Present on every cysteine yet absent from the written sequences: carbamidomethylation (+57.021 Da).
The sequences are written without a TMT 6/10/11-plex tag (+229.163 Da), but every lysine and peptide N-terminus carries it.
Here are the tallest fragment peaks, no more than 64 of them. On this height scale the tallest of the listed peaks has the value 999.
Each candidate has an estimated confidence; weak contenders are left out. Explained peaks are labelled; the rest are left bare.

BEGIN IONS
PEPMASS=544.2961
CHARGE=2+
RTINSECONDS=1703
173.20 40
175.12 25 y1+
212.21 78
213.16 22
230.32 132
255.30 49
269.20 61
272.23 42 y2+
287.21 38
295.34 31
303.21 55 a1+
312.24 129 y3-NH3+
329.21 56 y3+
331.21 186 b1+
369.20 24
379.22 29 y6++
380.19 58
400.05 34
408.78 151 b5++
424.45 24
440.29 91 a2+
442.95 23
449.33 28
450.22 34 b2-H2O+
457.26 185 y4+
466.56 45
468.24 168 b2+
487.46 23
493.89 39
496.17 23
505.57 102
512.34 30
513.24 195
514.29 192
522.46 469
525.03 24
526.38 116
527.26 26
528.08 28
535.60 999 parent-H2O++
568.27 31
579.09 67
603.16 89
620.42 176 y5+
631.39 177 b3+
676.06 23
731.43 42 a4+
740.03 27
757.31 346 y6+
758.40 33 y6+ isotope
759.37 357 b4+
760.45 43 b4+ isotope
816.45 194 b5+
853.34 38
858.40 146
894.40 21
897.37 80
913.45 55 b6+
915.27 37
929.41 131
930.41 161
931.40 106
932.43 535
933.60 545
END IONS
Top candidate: THYQGPR, probability 99%
Mods: only the fixed ones
Calculated monoisotopic mass: 1086.5773 Da
Share of listed intensity explained: 47%
Protein: Narbonolide/10-deoxymethynolide synthase PikA1 (PAPYR_8948, A0ABQ8U9J5)
Location: 1488-1494
Organism: Paratrimastix pyriformis
Order not shown by the fragments: none

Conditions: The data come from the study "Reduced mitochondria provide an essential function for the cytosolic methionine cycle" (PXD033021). organism=Paratrimastix pyriformis. Recorded for this sample: material: cells; tmt channels: differential centrifugation subcellular fractions (LOPIT). Protease used: trypsin. Mass spectrometer Orbitrap Fusion, fragmentation CID. Low-resolution MS/MS; allow 0.5 m/z on fragment masses.